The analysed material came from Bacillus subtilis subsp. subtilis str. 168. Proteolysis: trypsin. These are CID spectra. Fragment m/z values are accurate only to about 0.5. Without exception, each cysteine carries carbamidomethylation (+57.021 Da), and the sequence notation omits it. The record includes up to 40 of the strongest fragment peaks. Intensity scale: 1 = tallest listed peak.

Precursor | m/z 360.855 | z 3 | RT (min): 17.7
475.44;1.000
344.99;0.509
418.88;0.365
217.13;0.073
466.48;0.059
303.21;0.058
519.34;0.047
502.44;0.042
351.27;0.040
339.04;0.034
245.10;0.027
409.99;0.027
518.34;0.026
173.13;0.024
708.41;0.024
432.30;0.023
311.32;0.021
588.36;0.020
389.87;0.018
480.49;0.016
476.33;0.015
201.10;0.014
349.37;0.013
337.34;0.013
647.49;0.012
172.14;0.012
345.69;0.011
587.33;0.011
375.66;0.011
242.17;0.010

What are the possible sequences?
MLKEFEQR (confidence 99%)

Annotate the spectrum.
y7++ (475.44), y6++ (418.88), y7-H2O++ (466.48), y2 (303.21), b4 (502.44), b2 (245.10), y5 (708.41), y3 (432.30)

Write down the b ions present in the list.
b2 and b4.

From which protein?
Trigger factor (tig, P80698), residues 316 to 323.

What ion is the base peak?
The signal at m/z 475.44 is annotated y7++: the last 7 residues (LKEFEQR), charge 2+.